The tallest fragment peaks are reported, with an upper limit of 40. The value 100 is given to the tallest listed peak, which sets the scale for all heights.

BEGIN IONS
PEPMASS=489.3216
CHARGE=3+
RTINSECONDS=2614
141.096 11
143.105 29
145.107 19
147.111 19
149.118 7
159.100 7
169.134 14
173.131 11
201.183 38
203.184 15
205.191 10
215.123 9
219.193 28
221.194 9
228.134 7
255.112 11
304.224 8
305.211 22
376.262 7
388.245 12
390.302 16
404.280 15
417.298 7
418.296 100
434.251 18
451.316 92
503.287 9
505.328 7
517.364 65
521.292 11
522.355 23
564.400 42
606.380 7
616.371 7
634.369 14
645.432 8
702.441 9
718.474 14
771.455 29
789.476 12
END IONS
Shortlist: {"[iTRAQ8plex]-LVQGSILK[iTRAQ8plex]": "99%"}
Chemical formula: C53[13C]14H120N16[15N]2O17
Monoisotopic mass: 1464.9489 Da
Share of listed intensity explained: 46%
Protein match: Proliferating cell nuclear antigen (PCNA, P12004)
Neutral mass: 1464.943 Da
Annotated peaks: b1 418.30, y1 451.32, b2 517.36, y2 564.40, intact tag 305.21, a1 390.30, b5 789.48, b4 702.44, int(VQ) 228.13

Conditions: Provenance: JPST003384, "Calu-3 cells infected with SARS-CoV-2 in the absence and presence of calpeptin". This one is from Homo sapiens. Sample details: strain: Calu-3; material: cells. For digestion, trypsin was used. Analysis was carried out on TripleTOF 5600.